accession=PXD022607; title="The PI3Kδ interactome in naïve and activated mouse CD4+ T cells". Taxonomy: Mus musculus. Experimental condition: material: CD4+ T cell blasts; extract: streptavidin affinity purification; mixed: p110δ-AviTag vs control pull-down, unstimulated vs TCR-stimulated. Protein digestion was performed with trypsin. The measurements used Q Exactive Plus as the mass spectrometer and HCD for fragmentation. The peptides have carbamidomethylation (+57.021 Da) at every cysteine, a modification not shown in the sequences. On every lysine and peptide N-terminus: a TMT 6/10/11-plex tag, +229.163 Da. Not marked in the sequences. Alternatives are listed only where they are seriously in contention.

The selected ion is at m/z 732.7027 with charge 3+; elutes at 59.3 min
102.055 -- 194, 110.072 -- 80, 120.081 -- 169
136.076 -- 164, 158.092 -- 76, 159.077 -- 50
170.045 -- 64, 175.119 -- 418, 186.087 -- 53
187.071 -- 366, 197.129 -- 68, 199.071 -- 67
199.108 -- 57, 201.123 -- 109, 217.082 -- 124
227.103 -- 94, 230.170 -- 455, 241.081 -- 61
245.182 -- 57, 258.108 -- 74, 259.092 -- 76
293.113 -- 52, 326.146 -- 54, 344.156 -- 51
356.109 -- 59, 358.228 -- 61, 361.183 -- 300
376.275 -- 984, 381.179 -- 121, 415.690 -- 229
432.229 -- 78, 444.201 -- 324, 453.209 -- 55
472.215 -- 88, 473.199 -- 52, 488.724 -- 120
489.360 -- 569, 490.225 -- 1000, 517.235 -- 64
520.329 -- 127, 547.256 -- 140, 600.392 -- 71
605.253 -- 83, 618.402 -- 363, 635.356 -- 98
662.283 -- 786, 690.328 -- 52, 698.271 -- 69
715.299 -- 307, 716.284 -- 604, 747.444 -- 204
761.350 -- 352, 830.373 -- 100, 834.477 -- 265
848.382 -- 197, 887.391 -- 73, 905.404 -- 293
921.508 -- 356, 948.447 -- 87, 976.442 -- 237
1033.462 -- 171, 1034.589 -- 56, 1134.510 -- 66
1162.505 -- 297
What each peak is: [(376.28, "y1 +K"), (489.36, "y2 +L"), (245.18, "y2^2+"), (618.40, "y3 +E"), (747.44, "y4 +E"), (834.48, "y5 +S"), (921.51, "y6 +S"), (1034.59, "y7 +L"), (432.23, "b2 +SD"), (547.26, "b3 +D"), (662.28, "b4 +D"), (761.35, "b5 +V"), (848.38, "b6 +S"), (905.40, "b7 +G"), (976.44, "b8 +A"), (1033.46, "b9 +G"), (1162.51, "b10 +E"), (600.39, "y3-H2O"), (830.37, "b6-H2O"), (887.39, "b7-H2O"), (948.45, "a8"), (1134.51, "a10"), (159.08, "int(GE-CO)"), (186.09, "int(GAG)"), (187.07, "int(GE)"), (199.07, "int(SE-H2O)"), (201.12, "int(LS)"), (217.08, "int(SE)"), (241.08, "int(EE-H2O)"), (258.11, "int(AGE)"), (259.09, "int(EE)"), (102.06, "imm E"), (230.17, "intact tag")]
Rank 1: SDDDVSGAGELSSEELK, probability 0.99
Elemental formula: C85[13C]8H152N20[15N]2O38
Calculated monoisotopic mass: 2195.0847 Da
Precursor error: +0.7 ppm
Explained intensity: 59%
Cleavages seen: 15 of 16
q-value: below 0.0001
Protein match: DNA replication licensing factor MCM7 (Mcm7, Q61881)
Protein's organism: Mus musculus